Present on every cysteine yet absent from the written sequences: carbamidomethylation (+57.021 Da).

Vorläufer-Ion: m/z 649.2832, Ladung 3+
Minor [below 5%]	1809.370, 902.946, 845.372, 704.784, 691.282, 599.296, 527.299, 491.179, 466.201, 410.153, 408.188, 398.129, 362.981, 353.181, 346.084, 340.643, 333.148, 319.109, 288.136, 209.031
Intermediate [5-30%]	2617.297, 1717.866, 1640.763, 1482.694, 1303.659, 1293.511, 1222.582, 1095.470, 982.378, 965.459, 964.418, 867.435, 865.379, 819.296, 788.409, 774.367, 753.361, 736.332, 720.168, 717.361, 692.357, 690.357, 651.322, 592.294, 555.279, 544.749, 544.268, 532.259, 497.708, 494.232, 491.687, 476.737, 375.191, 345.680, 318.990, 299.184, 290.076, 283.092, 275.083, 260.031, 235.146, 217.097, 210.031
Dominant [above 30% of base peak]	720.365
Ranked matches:
* HEFCSSAYVEGNFNER (confidence 55%)
Observed mass: 1944.828 Da
Peak annotations:
410.15: b_7^2
491.69: b_8^2
691.28: b_12^2
736.33: y_6
819.30: b_7
865.38: y_7
982.38: b_8

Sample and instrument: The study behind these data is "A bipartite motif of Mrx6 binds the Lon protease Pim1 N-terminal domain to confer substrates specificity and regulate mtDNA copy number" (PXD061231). Sampled organism(s): Saccharomyces cerevisiae. Sample conditions: material: mitochondria. The protein sample was treated with trypsin for digestion. Tandem mass spectra were obtained on impact II. Where isotope peaks gave a fragment's charge, it was converted to its singly charged m/z.